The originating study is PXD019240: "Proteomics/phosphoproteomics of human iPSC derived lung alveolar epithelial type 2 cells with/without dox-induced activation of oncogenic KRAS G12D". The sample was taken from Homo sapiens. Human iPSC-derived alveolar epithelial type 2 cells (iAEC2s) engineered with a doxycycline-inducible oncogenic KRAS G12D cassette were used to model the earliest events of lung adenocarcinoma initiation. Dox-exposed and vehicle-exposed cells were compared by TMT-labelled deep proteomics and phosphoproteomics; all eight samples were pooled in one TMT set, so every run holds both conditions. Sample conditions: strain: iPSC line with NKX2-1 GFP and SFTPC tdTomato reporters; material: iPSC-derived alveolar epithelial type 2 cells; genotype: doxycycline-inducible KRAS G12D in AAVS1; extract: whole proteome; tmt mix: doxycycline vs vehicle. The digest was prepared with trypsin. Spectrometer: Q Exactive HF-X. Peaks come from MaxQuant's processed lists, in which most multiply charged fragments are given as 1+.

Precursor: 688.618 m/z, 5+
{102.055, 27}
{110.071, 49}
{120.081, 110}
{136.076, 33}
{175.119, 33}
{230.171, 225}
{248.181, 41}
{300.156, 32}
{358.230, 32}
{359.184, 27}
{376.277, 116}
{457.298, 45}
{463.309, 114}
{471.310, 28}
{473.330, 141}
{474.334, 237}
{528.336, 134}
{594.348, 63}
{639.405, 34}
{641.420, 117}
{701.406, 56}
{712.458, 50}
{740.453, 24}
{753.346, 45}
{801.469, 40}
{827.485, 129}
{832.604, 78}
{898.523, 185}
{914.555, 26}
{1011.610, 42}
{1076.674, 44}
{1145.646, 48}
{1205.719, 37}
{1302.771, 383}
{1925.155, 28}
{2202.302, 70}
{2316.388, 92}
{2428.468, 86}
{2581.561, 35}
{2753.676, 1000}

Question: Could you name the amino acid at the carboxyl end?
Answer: It is lysine (K).

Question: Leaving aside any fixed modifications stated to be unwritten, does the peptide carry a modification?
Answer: Modified: yes (a TMT 6/10/11-plex tag on the N-terminus, a TMT 6/10/11-plex tag on K12, a TMT 6/10/11-plex tag on K22 and a TMT 6/10/11-plex tag on K23).

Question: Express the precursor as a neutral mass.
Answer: The expression (m/z − 1.00728) × 5 evaluates to 3438.054 Da.

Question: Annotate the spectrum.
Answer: {"y1": 376.277, "y3": 832.604, "y5": 1076.674, "y6": 1205.719, "y7": 1302.771, "y13": 2202.302, "y15": 2428.468, "b1": 358.230, "b2": 457.298, "b3": 528.336, "b4": 641.420, "b5": 712.458, "b6": 827.485, "b7": 898.523, "b8": 1011.610, "b14": 1925.155, "LAD internal": 300.156, "EDVK(+229.16) internal": 701.406, "Imm-E": 102.055, "whole tag": 230.171}

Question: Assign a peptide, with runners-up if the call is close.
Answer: (+229.16)-QVALADAILINK(+229.16)TDLVPEEDVK(+229.16)K(+229.16)
ID confidence: confident, 99%

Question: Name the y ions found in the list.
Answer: y1, y3, y5, y6, y7, y13 and y15.

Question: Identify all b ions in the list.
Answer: b1, b2, b3, b4, b5, b6, b7, b8 and b14.

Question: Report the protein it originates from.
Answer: Zinc-regulated GTPase metalloprotein activator 1A (ZNG1A, Q9BRT8), residues 193 to 215; it is shared, with other genes numbering 1.